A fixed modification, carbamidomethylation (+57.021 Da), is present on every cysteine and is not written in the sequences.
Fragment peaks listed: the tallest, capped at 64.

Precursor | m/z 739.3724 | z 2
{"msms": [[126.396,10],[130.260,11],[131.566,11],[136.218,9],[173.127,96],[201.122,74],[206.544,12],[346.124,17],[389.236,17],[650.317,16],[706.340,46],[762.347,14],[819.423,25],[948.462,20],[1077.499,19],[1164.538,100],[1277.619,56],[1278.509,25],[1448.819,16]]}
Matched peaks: 389.24 y_3, 706.34 y_6, 819.42 y_7, 948.46 y_8, 1077.50 y_9, 1164.54 y_10, 1277.62 y_11, 201.12 b_2, 173.13 a_2, 346.12 SEE internal
Peptide call: TVISEEIGMELEK
Certainty: 99%
Molecular formula: C63H108N14O24S
Calculated mass: 1476.7382 Da
Precursor mass error: -5.4 ppm
Explained intensity: 79%
Observed mass: 1476.730 Da
Residues whose order the peaks leave open: T1-V2, G8-E10, L11-K13

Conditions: Digest: trypsin. Acquisition: HCD on Orbitrap Fusion Lumos.